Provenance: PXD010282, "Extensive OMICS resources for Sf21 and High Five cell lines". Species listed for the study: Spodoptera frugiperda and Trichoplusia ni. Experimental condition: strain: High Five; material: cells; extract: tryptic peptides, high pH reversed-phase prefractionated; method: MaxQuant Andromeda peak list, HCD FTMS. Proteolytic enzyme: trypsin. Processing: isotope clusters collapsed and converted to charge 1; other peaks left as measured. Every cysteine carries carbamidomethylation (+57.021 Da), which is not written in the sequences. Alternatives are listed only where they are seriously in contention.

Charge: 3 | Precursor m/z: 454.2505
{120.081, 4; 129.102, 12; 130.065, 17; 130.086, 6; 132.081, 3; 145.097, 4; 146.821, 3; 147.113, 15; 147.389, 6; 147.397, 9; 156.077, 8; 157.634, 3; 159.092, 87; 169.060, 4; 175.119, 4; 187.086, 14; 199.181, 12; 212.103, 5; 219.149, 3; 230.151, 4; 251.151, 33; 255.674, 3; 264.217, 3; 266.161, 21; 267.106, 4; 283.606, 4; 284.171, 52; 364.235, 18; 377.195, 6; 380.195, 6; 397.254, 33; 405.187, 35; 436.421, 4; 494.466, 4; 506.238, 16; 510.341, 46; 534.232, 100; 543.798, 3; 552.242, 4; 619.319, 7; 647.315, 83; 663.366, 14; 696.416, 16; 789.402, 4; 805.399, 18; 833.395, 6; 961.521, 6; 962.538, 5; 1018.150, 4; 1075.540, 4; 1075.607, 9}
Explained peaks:
- y1 +K, 147.113
- y2 +H, 284.171
- y3 +L, 397.254
- y4 +L, 510.341
- y4^2+, 255.674
- y5 +W, 696.416
- y8 +HEL, 1075.607
- b4^2+, 212.103
- b5 +E, 552.242
- y1-H2O, 129.102
- y1-NH3, 130.086
- y2-H2O, 266.161
- b2-H2O, 169.060
- b4-H2O, 405.187
- b5-H2O, 534.232
- b6-H2O, 647.315
- b7-H2O, 833.395
- int. LH, 251.151
- int. LLH, 364.235
- int. HEL, 380.195
- Imm-W, 159.092
Matches:
#1 EGVHELWLLHK (very strong)
Modified residues: none
Molecular formula: C64H97N17O16
Precursor error: -0.2 ppm
Bond coverage: 8 of 10
Neutral mass: 1359.730 Da